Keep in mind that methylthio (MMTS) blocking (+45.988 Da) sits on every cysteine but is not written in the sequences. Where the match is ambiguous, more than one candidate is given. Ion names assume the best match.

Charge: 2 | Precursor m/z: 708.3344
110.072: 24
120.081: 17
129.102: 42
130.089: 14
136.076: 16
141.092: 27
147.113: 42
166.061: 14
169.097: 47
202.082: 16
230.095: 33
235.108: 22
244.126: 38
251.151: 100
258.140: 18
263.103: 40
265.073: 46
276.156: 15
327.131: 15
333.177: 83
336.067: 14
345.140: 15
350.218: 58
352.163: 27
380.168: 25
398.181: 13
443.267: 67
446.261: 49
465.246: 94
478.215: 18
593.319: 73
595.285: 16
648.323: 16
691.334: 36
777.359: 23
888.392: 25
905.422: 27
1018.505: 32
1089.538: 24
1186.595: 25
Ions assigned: 147.113 -> y(1) | 478.215 -> y(4) | 648.323 -> y(6) | 777.359 -> y(7) | 905.422 -> y(8) | 1018.505 -> y(9) | 1089.538 -> y(10) | 1186.595 -> y(11) | 327.131 -> b(3) | 129.102 -> y(1)-H2O | 888.392 -> y(8)-NH3 | 202.082 -> a(2)
Likeliest peptide: NDPALQEAVDESK
Reliability: almost certain
Modified residues: none
Monoisotopic mass: 1414.6576 Da
Mass error: -2.4 ppm
Backbone bonds with an ion: 8 of 12
From protein: Glycophorin C (GYPC, A0A8V0ZEA3)
Organism: Gallus gallus
Precursor neutral mass: 1414.654 Da

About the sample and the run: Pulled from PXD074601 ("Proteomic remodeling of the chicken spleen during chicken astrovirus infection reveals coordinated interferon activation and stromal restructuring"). The biological material was derived from Gallus gallus. Sample conditions: strain: specific-pathogen-free White Leghorn; material: spleen; time: 4 days post-infection. Digestion enzyme: trypsin. The instrument used was Q Exactive.